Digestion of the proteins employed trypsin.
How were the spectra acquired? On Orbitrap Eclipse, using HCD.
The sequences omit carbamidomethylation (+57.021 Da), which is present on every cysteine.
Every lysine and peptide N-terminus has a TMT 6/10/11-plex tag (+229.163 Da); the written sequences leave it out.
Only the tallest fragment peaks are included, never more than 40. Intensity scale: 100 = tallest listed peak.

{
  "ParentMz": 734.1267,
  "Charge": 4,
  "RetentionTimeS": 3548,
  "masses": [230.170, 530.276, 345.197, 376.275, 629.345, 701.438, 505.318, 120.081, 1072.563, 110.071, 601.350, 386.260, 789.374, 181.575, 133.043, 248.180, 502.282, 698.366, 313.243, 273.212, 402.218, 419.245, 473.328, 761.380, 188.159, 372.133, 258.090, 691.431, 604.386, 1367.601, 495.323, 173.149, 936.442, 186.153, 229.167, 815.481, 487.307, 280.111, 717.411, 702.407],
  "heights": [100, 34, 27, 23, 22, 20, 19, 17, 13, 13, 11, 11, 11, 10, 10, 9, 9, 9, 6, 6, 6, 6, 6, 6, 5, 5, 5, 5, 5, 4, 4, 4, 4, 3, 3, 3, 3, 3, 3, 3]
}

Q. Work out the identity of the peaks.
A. 110.071 [imm. H]; 120.081 [imm. F]; 133.043 [imm. C(cam)]; 230.170 [intact tag]; 258.090 [int. PC]; 345.197 [b1]; 372.133 [int. PCN]; 376.275 [y1]; 402.218 [b2]; 487.307 [y2-H2O]; 495.323 [int. HK]; 502.282 [a3]; 505.318 [y2]; 530.276 [b3]; 601.350 [a4]; 604.386 [y3]; 629.345 [b4]; 701.438 [y4]; 761.380 [a5]; 789.374 [b5]; 815.481 [y5]; 936.442 [b6]; 1072.563 [y7]; 1367.601 [b10]

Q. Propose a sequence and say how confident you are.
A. N[Deamidated]GQVCFSTQDHKPCNPVEK - near certain, 99%

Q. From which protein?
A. Protein phosphatase 1B (Ppm1b, P36993), residues 159 to 177.

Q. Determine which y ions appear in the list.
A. y1, y2, y3, y4, y5 and y7.

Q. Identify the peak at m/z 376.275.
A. It is y1 at m/z 376.275: the last residue (K), charge 1+.